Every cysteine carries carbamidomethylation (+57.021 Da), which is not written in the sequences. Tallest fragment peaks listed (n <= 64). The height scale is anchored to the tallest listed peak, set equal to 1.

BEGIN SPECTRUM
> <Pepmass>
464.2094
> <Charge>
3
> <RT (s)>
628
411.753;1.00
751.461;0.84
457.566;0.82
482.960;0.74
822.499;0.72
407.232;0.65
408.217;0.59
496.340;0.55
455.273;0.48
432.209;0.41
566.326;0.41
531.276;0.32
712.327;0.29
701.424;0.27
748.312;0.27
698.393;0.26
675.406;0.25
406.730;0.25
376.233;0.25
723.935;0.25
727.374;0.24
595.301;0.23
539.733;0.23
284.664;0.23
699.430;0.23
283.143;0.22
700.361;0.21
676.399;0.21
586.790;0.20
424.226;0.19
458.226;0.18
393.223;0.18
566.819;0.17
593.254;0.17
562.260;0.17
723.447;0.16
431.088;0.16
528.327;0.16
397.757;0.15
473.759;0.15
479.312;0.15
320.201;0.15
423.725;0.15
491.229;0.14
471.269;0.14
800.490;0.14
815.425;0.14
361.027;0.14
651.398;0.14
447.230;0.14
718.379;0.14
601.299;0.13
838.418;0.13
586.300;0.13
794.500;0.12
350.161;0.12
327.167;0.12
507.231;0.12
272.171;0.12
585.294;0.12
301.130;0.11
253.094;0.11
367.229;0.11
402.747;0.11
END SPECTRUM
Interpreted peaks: y8++ (507.231)
Top hit: YDVDSDETYRK
Estimated probability: 0.60
Precursor neutral mass: 1389.606 Da

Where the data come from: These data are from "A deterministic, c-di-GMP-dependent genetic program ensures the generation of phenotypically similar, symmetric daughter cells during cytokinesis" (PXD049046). The material is from Myxococcus xanthus. Sample conditions: material: cells; treatment: biotin 100 µM and cephalexin 35 µg/ml; time: 4 h; medium: 1% CTT liquid medium; extract: streptavidin enrichment of biotinylated proteins, on-bead tryptic digest. The enzyme used for digestion was trypsin. Fragmentation was carried out by HCD, with Orbitrap Exploris 480 as the instrument.